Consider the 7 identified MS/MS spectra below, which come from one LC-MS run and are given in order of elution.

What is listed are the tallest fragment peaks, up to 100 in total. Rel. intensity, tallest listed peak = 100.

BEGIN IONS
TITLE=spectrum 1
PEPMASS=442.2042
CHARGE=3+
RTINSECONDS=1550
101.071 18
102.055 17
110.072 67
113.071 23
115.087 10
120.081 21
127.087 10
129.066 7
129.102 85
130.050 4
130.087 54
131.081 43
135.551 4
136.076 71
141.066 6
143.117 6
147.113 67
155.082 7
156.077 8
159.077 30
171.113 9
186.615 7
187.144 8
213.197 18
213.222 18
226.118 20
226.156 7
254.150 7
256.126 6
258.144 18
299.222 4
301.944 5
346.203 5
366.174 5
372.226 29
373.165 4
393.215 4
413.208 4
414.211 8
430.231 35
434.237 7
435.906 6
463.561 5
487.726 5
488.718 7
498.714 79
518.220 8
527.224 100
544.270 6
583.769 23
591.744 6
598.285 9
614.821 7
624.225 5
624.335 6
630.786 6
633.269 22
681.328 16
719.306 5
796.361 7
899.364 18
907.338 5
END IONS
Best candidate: GTLGPCDHNPGEK (99%)
Ion assignments: y1 = 147.11, y4 = 430.23, y5 = 544.27, y6 = 681.33, y7 = 796.36, y8 = 899.36, y9++ = 498.71, y10++ = 527.22, y11++ = 583.77, b2 = 159.08, y1-H2O = 129.10, y1-NH3 = 130.09, y2-H2O = 258.14, y4-NH3 = 413.21, y10-H2O++ = 518.22, b2-H2O = 141.07, b3-H2O = 254.15, a2 = 131.08, internal GP-CO = 127.09, internal LG-CO = 143.12, internal GP = 155.08, internal LG = 171.11, immonium E = 102.06, immonium H = 110.07

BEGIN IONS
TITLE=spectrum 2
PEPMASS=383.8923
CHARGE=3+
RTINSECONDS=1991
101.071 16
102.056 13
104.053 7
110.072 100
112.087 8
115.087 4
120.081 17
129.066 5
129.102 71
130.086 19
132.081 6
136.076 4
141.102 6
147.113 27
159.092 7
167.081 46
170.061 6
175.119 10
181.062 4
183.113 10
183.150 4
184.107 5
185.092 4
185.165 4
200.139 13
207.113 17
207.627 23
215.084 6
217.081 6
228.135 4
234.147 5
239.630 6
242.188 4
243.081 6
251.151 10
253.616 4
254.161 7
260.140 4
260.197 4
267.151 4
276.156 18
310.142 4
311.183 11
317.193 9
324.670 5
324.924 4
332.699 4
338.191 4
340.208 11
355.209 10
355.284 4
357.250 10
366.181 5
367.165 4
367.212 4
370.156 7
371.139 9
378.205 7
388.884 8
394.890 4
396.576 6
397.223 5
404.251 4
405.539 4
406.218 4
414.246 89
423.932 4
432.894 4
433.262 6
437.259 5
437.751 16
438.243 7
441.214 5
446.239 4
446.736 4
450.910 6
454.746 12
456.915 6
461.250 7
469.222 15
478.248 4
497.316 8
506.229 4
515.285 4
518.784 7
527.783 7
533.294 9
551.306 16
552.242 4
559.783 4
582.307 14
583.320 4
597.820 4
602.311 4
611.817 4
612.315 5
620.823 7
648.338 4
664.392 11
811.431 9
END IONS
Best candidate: LKPPDNQPLK (90%)
Ion assignments: y1 = 147.11, y2 = 260.20, y3 = 357.25, y7 = 811.43, y7++ = 406.22, y8++ = 454.75, b2 = 242.19, y1-H2O = 129.10, y1-NH3 = 130.09, b6-NH3 = 648.34, b6-NH3++ = 324.67, immonium Q = 101.07

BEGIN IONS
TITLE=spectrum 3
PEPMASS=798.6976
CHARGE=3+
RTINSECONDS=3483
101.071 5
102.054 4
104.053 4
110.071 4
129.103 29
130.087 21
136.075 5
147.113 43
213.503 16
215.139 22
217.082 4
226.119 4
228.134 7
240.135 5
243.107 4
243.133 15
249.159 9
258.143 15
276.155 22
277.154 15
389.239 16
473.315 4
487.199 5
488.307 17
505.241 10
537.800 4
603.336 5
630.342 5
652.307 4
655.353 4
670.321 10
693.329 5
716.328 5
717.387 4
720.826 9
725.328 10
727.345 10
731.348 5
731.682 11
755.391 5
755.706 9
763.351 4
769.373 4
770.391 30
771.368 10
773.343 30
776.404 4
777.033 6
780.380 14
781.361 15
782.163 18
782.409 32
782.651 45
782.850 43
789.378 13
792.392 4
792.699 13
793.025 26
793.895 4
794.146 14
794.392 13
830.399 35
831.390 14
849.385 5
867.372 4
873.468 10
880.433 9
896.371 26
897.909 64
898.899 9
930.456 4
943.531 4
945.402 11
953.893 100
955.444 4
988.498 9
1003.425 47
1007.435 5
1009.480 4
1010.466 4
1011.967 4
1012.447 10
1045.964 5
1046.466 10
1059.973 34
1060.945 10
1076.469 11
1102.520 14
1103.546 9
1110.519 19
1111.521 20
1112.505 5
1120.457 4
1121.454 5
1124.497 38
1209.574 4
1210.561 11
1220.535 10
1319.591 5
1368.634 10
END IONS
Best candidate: RESVVSGDDRAEEDMDDVLEK (90%)
Ion assignments: y1 = 147.11, y2 = 276.16, y3 = 389.24, y4 = 488.31, y5 = 603.34, y12++ = 725.33, y13++ = 782.85, b8 = 830.40, b14++ = 773.34, b16++ = 896.37, b17++ = 953.89, b18++ = 1003.43, b19++ = 1059.97, b20++ = 1124.50, y1-H2O = 129.10, y1-NH3 = 130.09, y2-H2O = 258.14, y7-H2O = 831.39, y12-H2O++ = 716.33, y19-H2O++ = 1045.96, y19-NH3++ = 1046.47, b5-H2O++ = 277.15, parent-H2O+++ = 792.70, parent-NH3+++ = 793.03, internal LE-CO = 215.14, internal ES = 217.08, internal LE = 243.13, immonium E = 102.05, immonium M = 104.05

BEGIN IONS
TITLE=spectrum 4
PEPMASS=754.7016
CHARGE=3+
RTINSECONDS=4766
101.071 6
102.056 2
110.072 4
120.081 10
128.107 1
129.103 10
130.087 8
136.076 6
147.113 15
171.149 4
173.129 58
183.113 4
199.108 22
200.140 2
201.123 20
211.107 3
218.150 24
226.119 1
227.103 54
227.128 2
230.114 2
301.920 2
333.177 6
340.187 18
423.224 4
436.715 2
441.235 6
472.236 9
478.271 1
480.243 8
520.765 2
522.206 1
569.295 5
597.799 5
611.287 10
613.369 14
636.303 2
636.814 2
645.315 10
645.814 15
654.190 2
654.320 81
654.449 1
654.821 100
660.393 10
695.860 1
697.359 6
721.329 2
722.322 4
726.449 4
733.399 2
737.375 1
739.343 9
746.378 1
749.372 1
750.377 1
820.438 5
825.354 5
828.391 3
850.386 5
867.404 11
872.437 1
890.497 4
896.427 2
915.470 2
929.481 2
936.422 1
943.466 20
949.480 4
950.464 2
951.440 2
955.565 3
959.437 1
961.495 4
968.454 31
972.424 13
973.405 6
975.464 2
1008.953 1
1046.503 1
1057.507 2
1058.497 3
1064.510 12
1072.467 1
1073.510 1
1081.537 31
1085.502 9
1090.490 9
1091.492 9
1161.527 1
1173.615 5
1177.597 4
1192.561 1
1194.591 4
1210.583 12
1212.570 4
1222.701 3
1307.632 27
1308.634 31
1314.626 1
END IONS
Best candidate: FRYQDDFLLDESECRVVK (99%)
Ion assignments: y1 = 147.11, y3++ = 173.13, y6 = 733.40, y7 = 820.44, y8 = 949.48, y9 = 1064.51, y10 = 1177.60, b6 = 825.35, b7 = 972.42, b8 = 1085.50, b15++ = 959.44, b16++ = 1008.95, b17++ = 1058.50, y1-H2O = 129.10, y1-NH3 = 130.09, y9-H2O = 1046.50, a8 = 1057.51, immonium Q = 101.07, immonium E = 102.06, immonium F = 120.08, immonium Y = 136.08

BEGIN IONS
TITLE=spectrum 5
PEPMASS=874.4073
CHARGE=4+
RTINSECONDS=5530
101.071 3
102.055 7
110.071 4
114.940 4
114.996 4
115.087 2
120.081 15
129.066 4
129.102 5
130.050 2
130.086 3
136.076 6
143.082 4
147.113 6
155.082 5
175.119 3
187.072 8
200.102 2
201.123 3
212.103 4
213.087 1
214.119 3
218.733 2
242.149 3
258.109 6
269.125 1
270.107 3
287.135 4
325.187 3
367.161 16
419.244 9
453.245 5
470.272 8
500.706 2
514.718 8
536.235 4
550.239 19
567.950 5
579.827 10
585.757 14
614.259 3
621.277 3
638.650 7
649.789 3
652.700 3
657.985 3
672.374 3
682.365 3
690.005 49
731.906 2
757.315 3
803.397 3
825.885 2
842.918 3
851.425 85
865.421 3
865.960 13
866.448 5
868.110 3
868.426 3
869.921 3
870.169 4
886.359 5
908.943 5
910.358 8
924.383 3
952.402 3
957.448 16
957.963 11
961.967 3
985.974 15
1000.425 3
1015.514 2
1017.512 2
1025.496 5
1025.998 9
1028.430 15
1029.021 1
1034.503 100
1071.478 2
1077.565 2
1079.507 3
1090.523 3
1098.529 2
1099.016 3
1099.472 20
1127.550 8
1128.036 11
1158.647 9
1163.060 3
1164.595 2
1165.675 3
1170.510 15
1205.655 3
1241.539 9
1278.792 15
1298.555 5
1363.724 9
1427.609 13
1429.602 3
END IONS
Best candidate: FVDEHEEAAAAAGEPGPDPCEVDGLLRQGDMLR (90%)
Ion assignments: y1 = 175.12, y3 = 419.24, y10 = 1158.65, y10++ = 579.83, y15++ = 851.43, y15+++ = 567.95, y16++ = 908.94, y17++ = 957.45, y17+++ = 638.65, y18++ = 985.97, y19++ = 1034.50, y19+++ = 690.01, y20++ = 1099.02, y21++ = 1127.55, y22++ = 1163.06, b6 = 757.32, b7 = 886.36, b9 = 1028.43, b9++ = 514.72, b10 = 1099.47, b10++ = 550.24, b11 = 1170.51, b11++ = 585.76, b12 = 1241.54, b12++ = 621.28, b13 = 1298.56, b13++ = 649.79, b14 = 1427.61, y15-NH3++ = 842.92, y19-H2O++ = 1025.50, y19-NH3++ = 1026.00, y20-NH3++ = 1090.52, a10 = 1071.48, internal AA-CO = 115.09, internal AG = 129.07, internal AA = 143.08, internal PG = 155.08, internal GE = 187.07, internal AAG = 200.10, internal PD = 213.09, internal AAA = 214.12, internal AGE = 258.11, internal GPD = 270.11, internal PGPD = 367.16, immonium Q = 101.07, immonium E = 102.06, immonium H = 110.07, immonium F = 120.08

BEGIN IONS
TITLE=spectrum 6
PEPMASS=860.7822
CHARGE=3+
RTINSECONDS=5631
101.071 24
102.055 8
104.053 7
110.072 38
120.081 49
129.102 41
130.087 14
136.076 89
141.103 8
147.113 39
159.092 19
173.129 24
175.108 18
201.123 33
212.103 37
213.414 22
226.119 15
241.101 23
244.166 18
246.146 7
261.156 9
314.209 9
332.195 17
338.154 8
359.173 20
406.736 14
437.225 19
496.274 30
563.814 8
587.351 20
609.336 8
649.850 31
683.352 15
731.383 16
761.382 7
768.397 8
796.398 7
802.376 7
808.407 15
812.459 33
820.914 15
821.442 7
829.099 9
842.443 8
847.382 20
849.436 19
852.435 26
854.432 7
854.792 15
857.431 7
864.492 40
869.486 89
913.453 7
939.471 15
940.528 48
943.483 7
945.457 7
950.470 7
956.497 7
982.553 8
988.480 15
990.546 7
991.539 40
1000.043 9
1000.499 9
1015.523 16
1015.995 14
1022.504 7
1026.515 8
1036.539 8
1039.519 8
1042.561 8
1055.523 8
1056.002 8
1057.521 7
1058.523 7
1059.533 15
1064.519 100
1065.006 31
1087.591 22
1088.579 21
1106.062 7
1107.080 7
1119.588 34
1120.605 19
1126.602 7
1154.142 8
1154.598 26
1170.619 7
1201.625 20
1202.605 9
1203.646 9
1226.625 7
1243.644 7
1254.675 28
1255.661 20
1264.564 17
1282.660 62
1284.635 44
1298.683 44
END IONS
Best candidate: GAPSFVRLYQYPNFAGPQAALANK (99%)
Ion assignments: y1 = 147.11, y2 = 261.16, y3 = 332.20, y6 = 587.35, y8 = 812.46, y8++ = 406.74, y9 = 869.49, y10 = 940.53, y11 = 1087.59, y12 = 1201.63, y13 = 1298.68, y13++ = 649.85, y14++ = 731.38, y22++ = 1226.63, b3 = 226.12, b9 = 991.54, b9++ = 496.27, b10 = 1119.59, b11 = 1282.66, b14++ = 820.91, y1-H2O = 129.10, y1-NH3 = 130.09, b18-H2O++ = 988.48, b20-H2O++ = 1059.53, a2 = 101.07, parent-H2O+++ = 854.79, internal PN = 212.10, internal PNF = 359.17, immonium F = 120.08, immonium Y = 136.08

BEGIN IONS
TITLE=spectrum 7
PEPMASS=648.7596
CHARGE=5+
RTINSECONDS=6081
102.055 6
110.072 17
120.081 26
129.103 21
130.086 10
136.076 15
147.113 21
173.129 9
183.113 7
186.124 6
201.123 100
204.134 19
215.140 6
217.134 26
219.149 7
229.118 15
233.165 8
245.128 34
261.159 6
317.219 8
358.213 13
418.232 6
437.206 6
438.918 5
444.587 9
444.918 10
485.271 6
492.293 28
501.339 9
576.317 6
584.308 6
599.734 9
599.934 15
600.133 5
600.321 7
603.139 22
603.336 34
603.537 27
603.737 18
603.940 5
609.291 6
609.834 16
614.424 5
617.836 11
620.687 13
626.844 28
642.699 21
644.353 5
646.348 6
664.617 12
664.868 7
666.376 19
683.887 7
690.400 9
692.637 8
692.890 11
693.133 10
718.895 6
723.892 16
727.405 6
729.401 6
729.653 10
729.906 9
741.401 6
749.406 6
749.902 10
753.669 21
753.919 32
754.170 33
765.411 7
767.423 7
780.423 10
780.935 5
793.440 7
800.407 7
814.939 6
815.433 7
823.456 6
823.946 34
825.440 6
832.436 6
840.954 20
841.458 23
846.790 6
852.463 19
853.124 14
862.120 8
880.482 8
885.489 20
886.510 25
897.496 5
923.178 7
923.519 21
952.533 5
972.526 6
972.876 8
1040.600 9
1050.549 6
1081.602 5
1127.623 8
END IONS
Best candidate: DLPFIVSHRLSNTLSLDIHENHSLALLGK (99%)
Ion assignments: y1 = 147.11, y2 = 204.13, y3 = 317.22, y5 = 501.34, y6 = 614.42, y10 = 1081.60, y11++ = 609.83, y12++ = 666.38, y12+++ = 444.59, y13++ = 723.89, y14++ = 780.42, y15++ = 823.95, y16++ = 880.48, y22+++ = 823.46, y23+++ = 852.46, y24+++ = 885.49, y25+++ = 923.18, y27^5 = 603.14, b2 = 229.12, b15++ = 840.95, b16++ = 897.50, y1-H2O = 129.10, y1-NH3 = 130.09, y2-H2O = 186.12, y15-H2O++ = 814.94, y15-NH3++ = 815.43, b15-NH3++ = 832.44, a2 = 201.12, internal LPF = 358.21, immonium E = 102.06, immonium H = 110.07, immonium F = 120.08, y12+++ isotope = 444.92, y27^5 isotope = 603.34, y27^5 2nd isotope = 603.54, y27^5 3rd isotope = 603.74, b15++ isotope = 841.46, y25+++ isotope = 923.52

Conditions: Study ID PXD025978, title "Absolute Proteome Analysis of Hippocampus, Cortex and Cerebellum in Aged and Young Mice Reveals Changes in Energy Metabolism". Sample organism: Mus musculus. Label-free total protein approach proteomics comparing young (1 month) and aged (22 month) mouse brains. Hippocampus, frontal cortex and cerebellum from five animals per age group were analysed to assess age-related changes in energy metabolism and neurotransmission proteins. Experimental condition: strain: C57BL/10J; extract: SDS lysate, MED FASP LysC and trypsin digest. Cleaved with trypsin. The measurements used Q Exactive HF as the mass spectrometer and HCD for fragmentation.